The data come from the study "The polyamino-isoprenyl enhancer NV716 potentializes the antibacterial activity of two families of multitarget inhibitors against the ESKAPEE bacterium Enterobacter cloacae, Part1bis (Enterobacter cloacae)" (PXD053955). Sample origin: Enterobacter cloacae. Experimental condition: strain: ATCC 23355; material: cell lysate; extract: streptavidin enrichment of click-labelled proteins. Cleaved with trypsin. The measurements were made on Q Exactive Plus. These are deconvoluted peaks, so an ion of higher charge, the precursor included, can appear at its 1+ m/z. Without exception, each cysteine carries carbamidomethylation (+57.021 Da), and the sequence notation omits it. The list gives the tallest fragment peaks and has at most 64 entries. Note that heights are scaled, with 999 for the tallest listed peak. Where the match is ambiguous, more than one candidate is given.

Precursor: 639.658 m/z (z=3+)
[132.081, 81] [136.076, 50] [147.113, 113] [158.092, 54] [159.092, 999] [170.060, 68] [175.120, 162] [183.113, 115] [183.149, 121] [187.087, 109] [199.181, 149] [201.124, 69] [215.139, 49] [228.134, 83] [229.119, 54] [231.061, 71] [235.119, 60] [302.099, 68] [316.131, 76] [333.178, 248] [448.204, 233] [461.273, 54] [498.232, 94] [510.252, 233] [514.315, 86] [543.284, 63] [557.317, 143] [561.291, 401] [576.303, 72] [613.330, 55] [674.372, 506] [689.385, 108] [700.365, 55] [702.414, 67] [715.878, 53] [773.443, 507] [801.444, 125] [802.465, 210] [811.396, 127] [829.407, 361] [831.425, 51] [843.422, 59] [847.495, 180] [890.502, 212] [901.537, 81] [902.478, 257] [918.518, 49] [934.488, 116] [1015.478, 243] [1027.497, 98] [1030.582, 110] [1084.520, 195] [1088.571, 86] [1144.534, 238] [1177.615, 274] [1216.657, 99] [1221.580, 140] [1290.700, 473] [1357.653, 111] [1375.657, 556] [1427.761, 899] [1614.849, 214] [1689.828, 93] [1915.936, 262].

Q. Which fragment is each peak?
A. immonium W (159.092), y12 (1375.657), y7 (773.443), y6 (674.372), y5 (561.291), b8 (829.407), y8 (902.478), y3 (333.178), b9 (1015.478), b10 (1144.534), y4 (448.204), b8-H2O (811.396), y1 (147.113), y12-H2O (1357.653), y9 (1088.571), int(LN) (228.134), int(EW) (316.131), int(EV-CO) (201.124), int(DGE) (302.099), y5-H2O (543.284), b6 (613.330), b7 (700.365), int(EV) (229.119)

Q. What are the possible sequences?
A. KLNADASEWEVLLDGEK
Conf.: 99%

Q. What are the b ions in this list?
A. b6, b7, b8, b9 and b10.

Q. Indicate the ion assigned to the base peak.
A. The peak at m/z 159.092 belongs to immonium W, i.e. the immonium ion of tryptophan.

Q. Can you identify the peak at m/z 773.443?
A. The annotation at m/z 773.443 is y7, which stands for the last 7 residues (VLLDGEK), charge 1+.

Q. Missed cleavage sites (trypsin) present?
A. Missed cleavage count: 1; located after K1.